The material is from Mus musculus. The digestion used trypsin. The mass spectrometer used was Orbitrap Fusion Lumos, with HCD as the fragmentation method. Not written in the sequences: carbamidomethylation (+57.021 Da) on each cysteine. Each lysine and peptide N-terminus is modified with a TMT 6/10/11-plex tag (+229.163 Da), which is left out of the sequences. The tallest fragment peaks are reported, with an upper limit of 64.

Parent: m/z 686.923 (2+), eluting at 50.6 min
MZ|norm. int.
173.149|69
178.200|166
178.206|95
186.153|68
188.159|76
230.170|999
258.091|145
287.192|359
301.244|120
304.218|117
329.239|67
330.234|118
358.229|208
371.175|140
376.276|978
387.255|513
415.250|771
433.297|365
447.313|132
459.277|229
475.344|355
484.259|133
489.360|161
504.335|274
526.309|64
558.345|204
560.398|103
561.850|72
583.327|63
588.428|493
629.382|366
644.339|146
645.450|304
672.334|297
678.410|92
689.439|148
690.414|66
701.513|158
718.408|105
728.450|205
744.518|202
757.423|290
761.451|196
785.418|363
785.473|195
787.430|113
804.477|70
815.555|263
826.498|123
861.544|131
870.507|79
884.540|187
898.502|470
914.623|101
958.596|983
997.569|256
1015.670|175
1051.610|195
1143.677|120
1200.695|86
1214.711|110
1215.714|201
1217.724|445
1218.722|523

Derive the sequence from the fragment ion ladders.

The precursor ion (m/z 686.923, charge 2+) has a neutral mass of 1371.831 Da.

Take water plus a proton (19.018) as the start and read the y series from the C-terminus:
y1 376.276: +357.258 = K(+229.16)
y2 475.344: +99.068 = V
y3 588.428: +113.084 = L/I
y4 701.513: +113.085 = L/I
y5 861.544: +160.031 = C(+57.02)
y6 958.596: +97.052 = P
From the final y ion to the whole peptide (MH+): 414.24 = a gap (could be A + N, or G + Q, after taking off the terminal +229.16, in either order)

b series read N-terminus first; origin at a proton (1.007):
b1 287.192: +286.185 = G with the terminal +229.16
b2 415.250: +128.058 = Q
b4 672.334: +257.084 = a gap (could be C(+57.02) + P, or E + Q, in either order)
b5 785.418: +113.084 = L/I
b6 898.502: +113.084 = L/I
b7 997.569: +99.067 = V
Between the last b ion and the whole peptide (MH+ - H2O): 357.26 = K(+229.16)

The spectrum matches GQPCILVK, whose calculated mass is 1371.831 Da. The steps do not tell L from I, so the letters chosen there are not shown by the ladders.

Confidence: almost certain
Identified fragments: intact tag = 230.170 | PC internal = 258.091 | b1 = 287.192 | PCI internal = 371.175 | y1 = 376.276 | a2 = 387.255 | b2 = 415.250 | y2 = 475.344 | PCIL internal = 484.259 | PCILV internal = 583.327 | y3 = 588.428 | a4 = 644.339 | b4 = 672.334 | precursor-NH3++ = 678.410 | y4 = 701.513 | a5 = 757.423 | b5 = 785.418 | y5 = 861.544 | a6 = 870.507 | b6 = 898.502 | y6 = 958.596 | b7 = 997.569